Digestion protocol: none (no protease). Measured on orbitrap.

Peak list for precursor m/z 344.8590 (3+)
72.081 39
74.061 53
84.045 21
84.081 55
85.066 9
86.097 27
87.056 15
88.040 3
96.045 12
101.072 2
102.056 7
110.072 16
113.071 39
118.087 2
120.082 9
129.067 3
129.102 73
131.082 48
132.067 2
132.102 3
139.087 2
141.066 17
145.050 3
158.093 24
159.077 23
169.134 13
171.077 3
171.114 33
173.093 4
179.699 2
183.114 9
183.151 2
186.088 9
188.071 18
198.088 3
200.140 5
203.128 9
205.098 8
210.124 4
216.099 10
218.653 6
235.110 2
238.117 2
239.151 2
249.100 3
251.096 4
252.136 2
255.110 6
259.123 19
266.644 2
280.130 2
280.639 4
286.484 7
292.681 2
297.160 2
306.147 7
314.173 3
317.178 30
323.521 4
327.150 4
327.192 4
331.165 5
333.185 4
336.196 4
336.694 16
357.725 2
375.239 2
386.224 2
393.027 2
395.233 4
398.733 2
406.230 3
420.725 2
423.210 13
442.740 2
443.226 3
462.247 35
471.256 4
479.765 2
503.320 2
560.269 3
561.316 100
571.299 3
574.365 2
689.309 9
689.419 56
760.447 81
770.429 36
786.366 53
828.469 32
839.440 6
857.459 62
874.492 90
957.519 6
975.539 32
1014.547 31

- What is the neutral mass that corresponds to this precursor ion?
  The neutral mass is 1031.555 Da, from (m/z − 1.00728) × 3.

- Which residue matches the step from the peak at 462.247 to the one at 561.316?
  Here the gap is 99.069, a match for valine (V) with its residue mass of 99.068.

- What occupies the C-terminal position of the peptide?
  W = tryptophan.

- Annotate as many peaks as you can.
  561.316 is y4 | 874.492 is y7 | 760.447 is y6 | 857.459 is y7-NH3 | 84.081 is Imm-K-NH3 | 74.061 is Imm-T | 131.082 is a2 | 72.081 is Imm-V | 462.247 is y3 | 828.469 is b8 | 975.539 is y8 | 158.093 is int NA-CO | 159.077 is b2 | 141.066 is b2-H2O | 336.694 is y5-NH3++ | 87.056 is Imm-N | 216.099 is int TN | 186.088 is int NA | 205.098 is y1 | 306.147 is y2 | 957.519 is y8-H2O | 255.110 is b3-H2O | 200.140 is int AK | 406.230 is b8-NH3++ | 198.088 is int TN-H2O | 479.765 is y8-NH3++

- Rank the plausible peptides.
  GTNAKVRTW
Chance of being right: 0.99

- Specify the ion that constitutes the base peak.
  At m/z 561.316 the ion is y4, which denotes the last 4 residues (VRTW), charge 1+.

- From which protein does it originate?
  Integrator complex subunit 2 (INTS2, Q9H0H0), residues 308 to 316.